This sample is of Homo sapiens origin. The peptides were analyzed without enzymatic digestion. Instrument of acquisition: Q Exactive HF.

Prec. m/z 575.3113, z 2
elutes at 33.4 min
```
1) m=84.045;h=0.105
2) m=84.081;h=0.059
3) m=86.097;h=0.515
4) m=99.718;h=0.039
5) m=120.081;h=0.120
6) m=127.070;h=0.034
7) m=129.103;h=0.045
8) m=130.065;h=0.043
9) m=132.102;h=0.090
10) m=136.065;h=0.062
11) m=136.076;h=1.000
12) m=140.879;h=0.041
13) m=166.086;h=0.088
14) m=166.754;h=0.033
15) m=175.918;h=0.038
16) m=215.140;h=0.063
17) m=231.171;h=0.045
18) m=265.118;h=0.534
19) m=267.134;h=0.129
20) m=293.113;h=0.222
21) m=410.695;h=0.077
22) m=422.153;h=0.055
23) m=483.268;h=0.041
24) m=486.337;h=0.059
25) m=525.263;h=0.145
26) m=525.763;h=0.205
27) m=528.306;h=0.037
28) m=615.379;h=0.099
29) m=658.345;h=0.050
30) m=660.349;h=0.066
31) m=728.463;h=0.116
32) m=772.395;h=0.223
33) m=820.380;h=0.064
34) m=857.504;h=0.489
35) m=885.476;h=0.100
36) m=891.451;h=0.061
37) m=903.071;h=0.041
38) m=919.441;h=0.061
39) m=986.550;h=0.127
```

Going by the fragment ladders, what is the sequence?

Precursor (2+) at m/z 575.3113: neutral mass 1148.608 Da.

y ladder, read from the C-terminal end, beginning with water plus a proton (19.018):
y1 132.102: +113.084 = L/I
y2 231.171: +99.069 = V
y4 486.337: +255.166 = possibly R + V
y5 615.379: +129.042 = E
y6 728.463: +113.084 = L/I
y7 857.504: +129.041 = E
y8 986.550: +129.046 = E
MH+ minus the last y ion: 163.07 = Y

Reading the b ions from the N-terminus, with a proton (1.007) as the start:
b2 293.113: +292.106 = possibly E + Y
b3 422.153: +129.040 = E
b ion 820.380: +398.227 = an open gap
b ion 919.441: +99.061 = V
Step from the final b ion to the whole peptide (MH+ - H2O): 212.16 = possibly L/I + V

Between the cleavages of b 820.380 and y 486.337, by the precursor mass: 156.09 = R

The peptide assignment is YEELERVVL, for which the calculated mass is 1148.608 Da. Caveat: nothing in these steps tells L from I.

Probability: 99%
Explained peaks: {"132.102": "y1", "231.171": "y2", "486.337": "y4", "615.379": "y5", "728.463": "y6", "857.504": "y7", "986.550": "y8", "293.113": "b2", "422.153": "b3", "820.380": "b6", "410.695": "b6++", "919.441": "b7", "265.118": "a2", "891.451": "a7", "84.045": "imm(E-H2O)", "86.097": "imm(L/I)", "136.076": "imm(Y)"}